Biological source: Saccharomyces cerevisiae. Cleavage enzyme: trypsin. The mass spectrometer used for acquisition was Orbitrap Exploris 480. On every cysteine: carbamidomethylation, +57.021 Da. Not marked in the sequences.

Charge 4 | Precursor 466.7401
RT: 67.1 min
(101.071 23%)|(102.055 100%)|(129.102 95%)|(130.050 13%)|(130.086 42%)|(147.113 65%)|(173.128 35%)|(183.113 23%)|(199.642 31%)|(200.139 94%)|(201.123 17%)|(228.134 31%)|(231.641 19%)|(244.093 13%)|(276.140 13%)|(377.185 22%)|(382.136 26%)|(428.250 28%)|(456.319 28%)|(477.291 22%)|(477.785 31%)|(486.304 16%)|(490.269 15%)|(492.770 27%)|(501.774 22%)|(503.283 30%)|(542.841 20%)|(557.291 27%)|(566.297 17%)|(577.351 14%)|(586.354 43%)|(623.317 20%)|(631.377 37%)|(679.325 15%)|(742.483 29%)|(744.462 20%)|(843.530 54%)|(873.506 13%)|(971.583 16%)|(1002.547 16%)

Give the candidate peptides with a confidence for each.
M(ox)KTLENEEEIKNLEK
Certainty: confident, 99%
Also possible: none

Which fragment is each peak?
147.113 -> y1, 503.283 -> y4, 631.377 -> y5, 744.462 -> y6, 873.506 -> y7, 1002.547 -> y8, 501.774 -> y8++, 566.297 -> y9++, 623.317 -> y10++, 276.140 -> b2, 377.185 -> b3, 490.269 -> b4, 129.102 -> y1-H2O, 130.086 -> y1-NH3, 428.250 -> y7-H2O++, 492.770 -> y8-H2O++, 557.291 -> y9-H2O++, 679.325 -> y11-NH3++, 102.055 -> imm. E

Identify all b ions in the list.
b2, b3 and b4.

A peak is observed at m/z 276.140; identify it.
The ion b2 accounts for m/z 276.140: the first 2 residues (MK), charge 1+.

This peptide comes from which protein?
Respiratory supercomplex factor 1, mitochondrial (RCF1, Q03713), residues 133 to 147.

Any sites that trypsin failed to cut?
2, on the C-terminal side of K2 and K11.